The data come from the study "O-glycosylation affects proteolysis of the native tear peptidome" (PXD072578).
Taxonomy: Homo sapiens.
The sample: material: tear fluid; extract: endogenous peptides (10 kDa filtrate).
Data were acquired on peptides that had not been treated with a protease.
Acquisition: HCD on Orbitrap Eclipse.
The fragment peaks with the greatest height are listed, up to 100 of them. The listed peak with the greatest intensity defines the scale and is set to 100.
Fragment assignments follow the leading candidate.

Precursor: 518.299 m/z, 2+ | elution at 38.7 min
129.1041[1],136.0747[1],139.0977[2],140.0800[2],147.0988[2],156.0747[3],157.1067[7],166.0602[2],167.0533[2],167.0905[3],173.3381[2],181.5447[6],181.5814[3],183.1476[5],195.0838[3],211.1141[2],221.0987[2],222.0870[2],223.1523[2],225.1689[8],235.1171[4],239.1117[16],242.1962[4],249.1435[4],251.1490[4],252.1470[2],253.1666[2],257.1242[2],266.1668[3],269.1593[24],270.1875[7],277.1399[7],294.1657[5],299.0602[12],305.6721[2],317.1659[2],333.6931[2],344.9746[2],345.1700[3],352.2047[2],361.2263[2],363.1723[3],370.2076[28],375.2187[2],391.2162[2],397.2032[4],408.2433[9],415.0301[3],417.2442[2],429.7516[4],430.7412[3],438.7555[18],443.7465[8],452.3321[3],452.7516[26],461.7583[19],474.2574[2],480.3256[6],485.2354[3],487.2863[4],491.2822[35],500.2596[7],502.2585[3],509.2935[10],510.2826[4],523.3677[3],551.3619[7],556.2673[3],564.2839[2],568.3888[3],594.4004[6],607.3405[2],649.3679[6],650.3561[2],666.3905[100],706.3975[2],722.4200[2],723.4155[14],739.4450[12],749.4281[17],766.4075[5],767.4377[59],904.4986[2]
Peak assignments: 269.16 = y2+ +HL, 370.21 = y3+ +T, 485.24 = y4+ +D, 556.27 = y5+ +A, 766.41 = y7+ +PI, 270.19 = b2+ +RI, 480.33 = b4+ +PI, 551.36 = b5+ +A, 666.39 = b6+ +D, 767.44 = b7+ +T, 904.50 = b8+ +H, 452.75 = b8++, 251.15 = y2-H2O+, 253.17 = b2-NH3+, 649.37 = b6-NH3+, 749.43 = b7-H2O+, 375.22 = b7-H2O++, 443.75 = b8-H2O++, 242.20 = a2+, 452.33 = a4+, 523.37 = a5+, 739.45 = a7+, 509.29 = prec-H2O++, 239.11 = internal TH, 397.20 = internal PIAD
Proposed peptides:
- RIPIADTHL: very strong, 99%
Formula: C46H78N14O13 | Backbone bonds with an ion: 6 of 8